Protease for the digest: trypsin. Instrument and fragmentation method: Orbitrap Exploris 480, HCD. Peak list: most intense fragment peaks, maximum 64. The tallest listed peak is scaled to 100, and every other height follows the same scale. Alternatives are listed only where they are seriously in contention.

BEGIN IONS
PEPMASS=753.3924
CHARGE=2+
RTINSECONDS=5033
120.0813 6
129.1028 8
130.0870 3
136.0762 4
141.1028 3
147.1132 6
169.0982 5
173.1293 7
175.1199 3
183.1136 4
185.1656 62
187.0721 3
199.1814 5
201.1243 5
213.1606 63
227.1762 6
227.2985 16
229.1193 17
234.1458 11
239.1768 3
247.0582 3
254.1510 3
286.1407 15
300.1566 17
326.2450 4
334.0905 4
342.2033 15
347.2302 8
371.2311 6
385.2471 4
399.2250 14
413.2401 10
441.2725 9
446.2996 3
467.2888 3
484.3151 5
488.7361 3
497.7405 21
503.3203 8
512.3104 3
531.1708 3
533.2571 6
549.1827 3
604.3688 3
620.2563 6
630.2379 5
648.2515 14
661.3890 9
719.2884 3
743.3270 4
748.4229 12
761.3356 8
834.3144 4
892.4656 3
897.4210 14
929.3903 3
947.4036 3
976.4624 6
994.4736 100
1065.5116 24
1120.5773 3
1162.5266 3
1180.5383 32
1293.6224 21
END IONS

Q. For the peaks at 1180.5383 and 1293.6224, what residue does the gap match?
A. The separation is 113.0841, consistent with leucine or isoleucine (L/I) at residue mass 113.0841.

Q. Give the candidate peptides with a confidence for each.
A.
1. VLLDAPC[+45.9877]SGTGVISK (0.99)

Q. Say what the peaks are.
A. y1-H2O (129.1028) | y1-NH3 (130.0870) | AP-CO internal (141.1028) | y1 (147.1132) | AP internal (169.0982) | IS-CO internal (173.1293) | IS-H2O internal (183.1136) | a2 (185.1656) | DA internal (187.0721) | LL-CO internal (199.1814) | IS internal (201.1243) | b2 (213.1606) | LL internal (227.1762) | LD internal (229.1193) | y2 (234.1458) | PC[+45.9877] internal (247.0582) | LDA internal (300.1566) | b3 (326.2450) | PC[+45.9877]S internal (334.0905) | LLD internal (342.2033) | y3 (347.2302) | TGVI internal (371.2311) | LLDA internal (413.2401) | b4 (441.2725) | y4 (446.2996) | a5 (484.3151) | y10-H2O^2+ (488.7361) | y10^2+ (497.7405) | y5 (503.3203) | b5 (512.3104) | y11^2+ (533.2571) | PC[+45.9877]SGTG internal (549.1827) | y6 (604.3688) | y7 (661.3890) | y8 (748.4229) | y9 (897.4210) | y10-H2O (976.4624) | y10 (994.4736) | y11 (1065.5116) | y12-H2O (1162.5266) | y12 (1180.5383) | y13 (1293.6224)